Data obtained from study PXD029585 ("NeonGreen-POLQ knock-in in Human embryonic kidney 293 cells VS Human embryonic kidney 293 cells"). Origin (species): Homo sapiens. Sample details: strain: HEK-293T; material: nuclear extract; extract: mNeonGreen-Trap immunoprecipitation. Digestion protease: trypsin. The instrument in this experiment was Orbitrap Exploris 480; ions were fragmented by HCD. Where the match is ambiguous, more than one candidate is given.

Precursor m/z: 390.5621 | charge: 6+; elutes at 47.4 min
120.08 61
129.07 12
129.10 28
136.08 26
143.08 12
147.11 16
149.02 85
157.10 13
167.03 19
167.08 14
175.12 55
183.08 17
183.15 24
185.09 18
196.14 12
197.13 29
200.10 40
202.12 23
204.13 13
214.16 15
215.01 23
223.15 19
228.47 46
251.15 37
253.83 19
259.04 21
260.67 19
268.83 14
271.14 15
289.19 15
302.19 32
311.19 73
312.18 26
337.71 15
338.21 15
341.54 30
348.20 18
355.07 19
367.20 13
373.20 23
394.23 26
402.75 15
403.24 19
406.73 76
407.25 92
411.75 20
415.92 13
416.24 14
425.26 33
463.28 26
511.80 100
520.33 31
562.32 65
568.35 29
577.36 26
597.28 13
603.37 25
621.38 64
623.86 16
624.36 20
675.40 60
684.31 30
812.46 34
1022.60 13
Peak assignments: 175.12 [y1 +R] | 312.18 [y2 +H] | 425.26 [y3 +L] | 562.32 [y4 +H] | 675.40 [y5 +L] | 338.21 [y5++] | 812.46 [y6 +H] | 406.73 [y6++] | 463.28 [y7++ +L] | 1022.60 [y8 +P] | 511.80 [y8++] | 341.54 [y8+++] | 568.35 [y9++ +L] | 407.25 [b3 +RLH] | 204.13 [b3++] | 520.33 [b4 +L] | 260.67 [b4++] | 621.38 [b5 +T] | 311.19 [b5++] | 403.24 [b7++ +PS] | 623.86 [y10-NH3++] | 603.37 [b5-H2O] | 302.19 [b5-H2O++] | 394.23 [b7-H2O++] | 143.08 [internal AA] | 157.10 [internal PS-CO] | 167.08 [internal PS-H2O] | 185.09 [internal PS] | 200.10 [internal QA] | 223.15 [internal LH-CO] | 251.15 [internal LH] | 271.14 [internal QAA] | 348.20 [internal PLH] | 624.36 [y10-NH3++ 13C]
Top hit: RLHLTPSQAAQLPLHLHLHR [0.99]
Chemical formula: C105H172N36O25 | Monoisotopic mass: 2337.3294 Da | Matched intensity: 62% | Bond coverage: 13 of 19 | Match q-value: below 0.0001 | Species: Homo sapiens | Observed mass: 2337.329 Da | Stretches of unproven order: R1-H3, P6-S7, Q8-Q11